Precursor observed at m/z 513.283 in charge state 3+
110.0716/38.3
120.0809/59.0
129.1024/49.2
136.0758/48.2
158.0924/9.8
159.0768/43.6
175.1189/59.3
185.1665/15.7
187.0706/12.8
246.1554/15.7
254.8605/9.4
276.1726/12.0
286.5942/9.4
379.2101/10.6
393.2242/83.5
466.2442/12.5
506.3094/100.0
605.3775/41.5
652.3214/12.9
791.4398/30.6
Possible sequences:
* FKLTEQGEVIFAR | confident
PTMs: none
Molecular formula: C71H112N18O20
Calculated mass: 1536.8300 Da
Matched intensity: 69%
Bond coverage: 7 of 12
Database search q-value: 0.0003
Residues the ladder does not order: F1-K2, L3-Q6, G7-E8
Identified fragments:
ion	m/z
imm. F	120.0809
y1-NH3	158.0924
internal GE-CO	159.0768
y1	175.1189
internal GE	187.0706
y2	246.1554
b2	276.1726
y3	393.2242
y4	506.3094
y5	605.3775
y7	791.4398

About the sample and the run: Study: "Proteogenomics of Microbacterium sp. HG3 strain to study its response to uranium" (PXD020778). Species sampled: Microbacterium sp. Proteins were proteolysed with trypsin. These spectra were measured on Q Exactive HF.